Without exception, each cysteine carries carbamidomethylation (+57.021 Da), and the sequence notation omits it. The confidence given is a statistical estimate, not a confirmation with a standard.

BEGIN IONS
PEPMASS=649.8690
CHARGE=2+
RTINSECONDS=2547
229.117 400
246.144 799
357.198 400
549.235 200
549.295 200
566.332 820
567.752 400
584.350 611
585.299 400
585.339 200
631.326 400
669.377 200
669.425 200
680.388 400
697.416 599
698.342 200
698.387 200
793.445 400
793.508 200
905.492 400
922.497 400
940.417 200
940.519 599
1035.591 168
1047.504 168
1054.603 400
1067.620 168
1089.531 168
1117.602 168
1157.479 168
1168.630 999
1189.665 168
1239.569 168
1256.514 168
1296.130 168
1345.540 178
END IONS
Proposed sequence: TLAGQILNELNL (confidence 0.90)
PTMs: none
Calculated monoisotopic mass: 1297.7242 Da
Mass error: -0.6 ppm
Cleavages seen: 4 of 11
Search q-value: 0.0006
Observed mass: 1297.723 Da
Peak annotations: [(566.332, "b6-18"), (246.144, "y2"), (584.350, "b6"), (697.416, "b7"), (940.519, "b9"), (229.117, "y2-17"), (585.299, "y5-17"), (680.388, "b7-17"), (793.445, "b8-18"), (922.497, "b9-18"), (669.425, "a7"), (1035.591, "b10-18")]

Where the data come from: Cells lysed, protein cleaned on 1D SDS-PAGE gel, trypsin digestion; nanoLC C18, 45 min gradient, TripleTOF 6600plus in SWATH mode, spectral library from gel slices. The sample: organism: Schwanniomyces etchellsii; strain: CECT 11406; material: yeast cells. The digesting enzyme was trypsin. Acquisition instrument: TripleTOF 6600+.